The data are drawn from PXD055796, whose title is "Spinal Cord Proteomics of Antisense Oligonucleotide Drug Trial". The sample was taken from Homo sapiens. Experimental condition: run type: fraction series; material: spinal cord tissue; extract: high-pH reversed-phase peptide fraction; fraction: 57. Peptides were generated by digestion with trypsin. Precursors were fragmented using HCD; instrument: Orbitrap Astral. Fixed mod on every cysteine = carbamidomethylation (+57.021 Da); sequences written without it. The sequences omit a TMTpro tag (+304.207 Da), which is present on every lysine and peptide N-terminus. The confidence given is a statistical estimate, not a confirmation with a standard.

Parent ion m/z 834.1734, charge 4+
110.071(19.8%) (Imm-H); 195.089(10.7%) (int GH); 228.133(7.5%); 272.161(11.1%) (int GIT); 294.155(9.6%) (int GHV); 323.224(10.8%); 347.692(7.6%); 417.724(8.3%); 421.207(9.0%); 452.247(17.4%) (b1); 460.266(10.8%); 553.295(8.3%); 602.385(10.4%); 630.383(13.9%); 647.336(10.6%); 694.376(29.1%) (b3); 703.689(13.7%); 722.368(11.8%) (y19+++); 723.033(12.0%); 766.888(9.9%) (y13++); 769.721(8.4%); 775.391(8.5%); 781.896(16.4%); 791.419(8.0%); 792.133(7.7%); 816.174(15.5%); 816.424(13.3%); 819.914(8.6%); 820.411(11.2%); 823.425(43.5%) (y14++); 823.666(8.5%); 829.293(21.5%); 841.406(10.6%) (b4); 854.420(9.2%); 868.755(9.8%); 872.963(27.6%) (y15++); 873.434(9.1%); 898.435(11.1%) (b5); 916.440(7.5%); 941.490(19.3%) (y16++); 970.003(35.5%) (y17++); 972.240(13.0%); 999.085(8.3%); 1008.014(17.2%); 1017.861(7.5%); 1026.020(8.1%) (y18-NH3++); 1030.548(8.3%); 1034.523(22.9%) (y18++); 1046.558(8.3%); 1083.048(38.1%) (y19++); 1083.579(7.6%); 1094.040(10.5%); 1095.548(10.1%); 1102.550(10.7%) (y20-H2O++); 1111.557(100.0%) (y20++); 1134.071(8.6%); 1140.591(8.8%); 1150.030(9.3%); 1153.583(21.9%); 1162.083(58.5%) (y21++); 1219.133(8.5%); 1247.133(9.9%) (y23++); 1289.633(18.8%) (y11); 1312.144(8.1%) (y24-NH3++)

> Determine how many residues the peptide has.
It contains 27 residues.

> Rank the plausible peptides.
M[Oxidation]LEM[Oxidation]GITGPEGHVLSRPEELEAEAVFR, firm, 99%